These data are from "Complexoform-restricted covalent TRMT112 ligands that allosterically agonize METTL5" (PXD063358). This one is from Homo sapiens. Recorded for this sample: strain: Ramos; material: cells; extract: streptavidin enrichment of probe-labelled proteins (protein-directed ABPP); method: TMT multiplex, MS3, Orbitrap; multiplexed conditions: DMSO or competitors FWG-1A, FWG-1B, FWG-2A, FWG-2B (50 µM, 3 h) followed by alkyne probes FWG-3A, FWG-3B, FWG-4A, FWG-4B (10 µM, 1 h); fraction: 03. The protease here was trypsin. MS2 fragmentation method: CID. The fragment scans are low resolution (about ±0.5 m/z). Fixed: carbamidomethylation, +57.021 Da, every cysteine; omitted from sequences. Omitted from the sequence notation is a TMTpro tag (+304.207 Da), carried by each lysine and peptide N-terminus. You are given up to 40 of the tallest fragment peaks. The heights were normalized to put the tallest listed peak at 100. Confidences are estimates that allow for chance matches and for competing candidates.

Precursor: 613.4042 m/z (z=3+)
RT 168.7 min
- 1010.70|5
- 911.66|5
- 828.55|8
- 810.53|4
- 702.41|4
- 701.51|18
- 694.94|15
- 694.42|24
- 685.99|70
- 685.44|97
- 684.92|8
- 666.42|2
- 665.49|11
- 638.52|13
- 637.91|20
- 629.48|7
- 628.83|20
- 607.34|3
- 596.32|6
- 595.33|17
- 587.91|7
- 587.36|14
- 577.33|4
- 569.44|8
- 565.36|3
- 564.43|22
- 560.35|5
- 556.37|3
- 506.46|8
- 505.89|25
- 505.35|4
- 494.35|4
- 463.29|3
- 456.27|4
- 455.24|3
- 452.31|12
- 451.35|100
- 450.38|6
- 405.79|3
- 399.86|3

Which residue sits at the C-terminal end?
Residue: lysine (K).

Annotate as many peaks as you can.
y1 +K at 451.35 | y2 +I at 564.43 | y3 +T at 665.49 | y4 +Y at 828.55 | y7++ +PLV at 569.44 | b4 at 701.51 | b5++ +P at 399.86 | b6 +L at 911.66 | b7 +V at 1010.70 | b7++ at 505.89 | b8++ +Y at 587.36 | b9++ +T at 637.91 | b10++ +I at 694.42 | y4-H2O at 810.53 | b9-H2O++ at 628.83 | b10-H2O++ at 685.44 | y1 isotope at 452.31 | y2 isotope at 565.36 | b4 isotope at 702.41

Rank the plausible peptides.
{"ALLVPLVYTIK": "very strong, 99%"}

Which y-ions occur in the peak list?
y1, y2, y3, y4 and y7.